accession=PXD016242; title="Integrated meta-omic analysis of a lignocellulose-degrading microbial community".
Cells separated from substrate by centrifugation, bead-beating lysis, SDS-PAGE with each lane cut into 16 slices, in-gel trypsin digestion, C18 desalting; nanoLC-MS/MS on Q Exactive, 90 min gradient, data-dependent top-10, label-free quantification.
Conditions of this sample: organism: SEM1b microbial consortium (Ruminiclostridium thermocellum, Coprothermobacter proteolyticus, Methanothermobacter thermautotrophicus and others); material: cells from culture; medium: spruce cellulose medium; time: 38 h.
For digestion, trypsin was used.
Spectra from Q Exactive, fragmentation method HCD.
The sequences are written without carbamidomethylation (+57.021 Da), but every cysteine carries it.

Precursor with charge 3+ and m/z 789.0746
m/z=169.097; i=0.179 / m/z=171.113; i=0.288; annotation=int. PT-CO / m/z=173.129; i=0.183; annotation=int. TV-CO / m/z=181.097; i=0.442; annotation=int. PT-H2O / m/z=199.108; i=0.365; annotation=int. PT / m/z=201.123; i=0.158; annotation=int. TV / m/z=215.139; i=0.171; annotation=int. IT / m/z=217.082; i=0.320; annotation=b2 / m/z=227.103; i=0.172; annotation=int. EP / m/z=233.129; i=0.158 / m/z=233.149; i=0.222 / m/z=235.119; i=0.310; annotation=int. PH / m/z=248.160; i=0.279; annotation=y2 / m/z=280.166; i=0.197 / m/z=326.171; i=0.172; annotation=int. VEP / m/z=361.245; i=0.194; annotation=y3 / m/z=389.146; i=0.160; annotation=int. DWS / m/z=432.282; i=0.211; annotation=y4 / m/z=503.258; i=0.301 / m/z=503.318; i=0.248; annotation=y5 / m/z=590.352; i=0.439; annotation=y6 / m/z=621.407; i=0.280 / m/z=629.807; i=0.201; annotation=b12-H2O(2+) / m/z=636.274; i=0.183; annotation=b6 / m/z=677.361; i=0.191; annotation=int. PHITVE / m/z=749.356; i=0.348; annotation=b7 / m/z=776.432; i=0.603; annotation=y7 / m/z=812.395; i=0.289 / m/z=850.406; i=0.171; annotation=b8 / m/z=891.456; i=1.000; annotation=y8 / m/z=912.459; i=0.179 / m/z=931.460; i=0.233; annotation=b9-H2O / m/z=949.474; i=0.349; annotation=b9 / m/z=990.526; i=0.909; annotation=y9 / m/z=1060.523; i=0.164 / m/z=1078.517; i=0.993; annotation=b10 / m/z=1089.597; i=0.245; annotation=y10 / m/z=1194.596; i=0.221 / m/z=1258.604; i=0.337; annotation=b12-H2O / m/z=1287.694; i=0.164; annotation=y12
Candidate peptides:
* TDANPHITVEPTVVDWSAALTK | 0.99
Chemical formula: C105H165N27O35
Monoisotopic mass: 2364.1961 Da
Intensity explained: 82%
Source protein: Extracellular solute-binding protein family 1 (Cthe_1020, A3DE73)
Location: 75-96
Neutral mass: 2364.202 Da
Cleavage: one end was not made by the enzyme
Stretches of unproven order: T1-D2, A3-H6, P11-T12, T21-K22